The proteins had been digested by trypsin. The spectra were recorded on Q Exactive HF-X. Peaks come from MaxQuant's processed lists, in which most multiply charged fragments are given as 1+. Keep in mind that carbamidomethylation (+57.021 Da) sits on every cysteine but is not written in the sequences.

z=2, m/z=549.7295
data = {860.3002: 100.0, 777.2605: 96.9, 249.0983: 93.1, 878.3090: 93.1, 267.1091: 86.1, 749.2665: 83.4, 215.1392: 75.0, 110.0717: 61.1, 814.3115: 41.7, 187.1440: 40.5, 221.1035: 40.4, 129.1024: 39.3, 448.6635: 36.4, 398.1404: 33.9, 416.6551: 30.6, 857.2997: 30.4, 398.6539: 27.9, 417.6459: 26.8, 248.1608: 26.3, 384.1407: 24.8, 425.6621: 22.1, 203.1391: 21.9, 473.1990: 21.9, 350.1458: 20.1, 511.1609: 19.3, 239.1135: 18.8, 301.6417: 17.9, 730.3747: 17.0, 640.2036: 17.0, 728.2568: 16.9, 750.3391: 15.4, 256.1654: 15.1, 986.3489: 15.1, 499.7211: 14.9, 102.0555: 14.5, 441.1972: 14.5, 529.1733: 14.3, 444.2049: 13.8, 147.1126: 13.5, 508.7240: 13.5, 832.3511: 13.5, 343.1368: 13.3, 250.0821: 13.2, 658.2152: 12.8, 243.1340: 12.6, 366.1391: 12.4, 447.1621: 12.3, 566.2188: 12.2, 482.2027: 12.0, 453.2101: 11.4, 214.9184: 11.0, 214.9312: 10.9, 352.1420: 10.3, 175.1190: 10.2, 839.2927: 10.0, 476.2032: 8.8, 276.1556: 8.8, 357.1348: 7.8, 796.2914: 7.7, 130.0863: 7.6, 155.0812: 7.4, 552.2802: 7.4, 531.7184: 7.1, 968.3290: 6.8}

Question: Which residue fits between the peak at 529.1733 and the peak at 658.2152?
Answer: Observed 129.0419, residue mass 129.0426, matched to glutamate (E).

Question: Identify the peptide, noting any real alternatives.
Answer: EHM[Oxidation]DEHTLA
Estimated confidence: 0.99

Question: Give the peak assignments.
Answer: 203.1391: y2, 832.3511: y7, 267.1091: b2, 529.1733: b4, 658.2152: b5, 398.1404: b6(2+), 448.6635: b7(2+), 552.2802: y5-18, 476.2032: y8-18(2+), 249.0983: b2-18, 350.1458: b3-64, 511.1609: b4-18, 640.2036: b5-18, 777.2605: b6-18, 878.3090: b7-18, 102.0555: a1, 239.1135: a2, 110.0717: immonium H

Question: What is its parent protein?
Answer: Coagulation factor VII (XELAEV_18015590mg, A0A974DIP7), residues 444 to 452 (other genes whose proteins hold it: 1).

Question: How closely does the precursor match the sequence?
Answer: The calculated m/z equals 549.7297; accordingly, the error equals -0.3 ppm.